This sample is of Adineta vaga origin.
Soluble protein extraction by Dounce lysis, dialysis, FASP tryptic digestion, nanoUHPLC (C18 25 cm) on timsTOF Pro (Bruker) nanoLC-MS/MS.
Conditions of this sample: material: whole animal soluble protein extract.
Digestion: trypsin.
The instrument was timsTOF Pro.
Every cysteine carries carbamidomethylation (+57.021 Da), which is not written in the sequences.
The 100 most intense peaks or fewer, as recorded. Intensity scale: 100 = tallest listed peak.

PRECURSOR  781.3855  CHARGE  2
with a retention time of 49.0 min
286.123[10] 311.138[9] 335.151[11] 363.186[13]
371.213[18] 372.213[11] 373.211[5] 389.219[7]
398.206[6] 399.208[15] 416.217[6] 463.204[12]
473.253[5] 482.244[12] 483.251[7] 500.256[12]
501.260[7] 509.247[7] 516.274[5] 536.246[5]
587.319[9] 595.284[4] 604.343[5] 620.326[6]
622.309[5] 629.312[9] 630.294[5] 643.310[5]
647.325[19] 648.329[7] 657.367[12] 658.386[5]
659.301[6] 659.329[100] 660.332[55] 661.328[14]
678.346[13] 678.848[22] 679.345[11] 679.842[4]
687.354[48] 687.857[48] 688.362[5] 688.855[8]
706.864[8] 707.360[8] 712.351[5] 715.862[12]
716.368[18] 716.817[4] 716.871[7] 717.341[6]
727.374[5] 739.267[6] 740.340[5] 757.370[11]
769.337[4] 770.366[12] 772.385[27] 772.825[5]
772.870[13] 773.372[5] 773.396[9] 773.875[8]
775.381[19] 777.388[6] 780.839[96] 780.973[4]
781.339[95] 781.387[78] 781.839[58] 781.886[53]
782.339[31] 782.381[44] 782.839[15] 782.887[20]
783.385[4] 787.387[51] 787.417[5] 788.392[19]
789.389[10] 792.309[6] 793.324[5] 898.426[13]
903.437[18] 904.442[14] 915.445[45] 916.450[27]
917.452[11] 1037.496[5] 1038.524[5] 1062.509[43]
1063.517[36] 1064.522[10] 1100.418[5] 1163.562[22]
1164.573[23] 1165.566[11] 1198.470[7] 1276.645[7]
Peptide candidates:
1. MGPLTFQQPVQCR | 99%
Molecular formula: C67H108N20O19S2; Calculated monoisotopic mass: 1560.7541 Da; Mass error: +1.5 ppm; Intensity explained: 68%; Bonds covered: 10 of 12; Observed mass: 1560.756 Da; Order not shown by the fragments: P9-V10, C12-R13
Peak annotations: 286.123 is b3, 335.151 is y2, 371.213 is a4, 399.208 is b4, 463.204 is y3, 482.244 is b5-H2O, 483.251 is b5-H2O isotope, 500.256 is b5, 501.260 is b5 isotope, 587.319 is internal PLTFQ, 629.312 is b6-H2O, 647.325 is b6, 648.329 is b6 isotope, 659.329 is y5, 660.332 is y5 isotope, 678.346 is y11-H2O++, 678.848 is y11-NH3++, 679.345 is y11-NH3++ isotope, 679.842 is y11-NH3++ 2nd isotope, 687.354 is y11++, 687.857 is y11++ isotope, 688.362 is y11++ 2nd isotope, 706.864 is y12-H2O++, 707.360 is y12-H2O++ isotope, 715.862 is y12++, 716.368 is y12++ isotope, 716.871 is y12++ 2nd isotope, 757.370 is b7-H2O, 770.366 is y6-NH3, 772.385 is precursor-H2O++, 772.870 is precursor-NH3++, 773.372 is precursor-NH3++ isotope, 773.875 is precursor-NH3++ 2nd isotope, 775.381 is b7, 781.387 is precursor++, 781.886 is precursor++ isotope, 782.381 is precursor++ 2nd isotope, 782.887 is precursor++ 3rd isotope, 787.387 is y6, 788.392 is y6 isotope, 789.389 is y6 2nd isotope, 898.426 is y7-NH3, 903.437 is b8, 904.442 is b8 isotope, 915.445 is y7, 916.450 is y7 isotope, 917.452 is y7 2nd isotope, 1062.509 is y8, 1063.517 is y8 isotope, 1064.522 is y8 2nd isotope, 1163.562 is y9, 1164.573 is y9 isotope, 1165.566 is y9 2nd isotope, 1276.645 is y10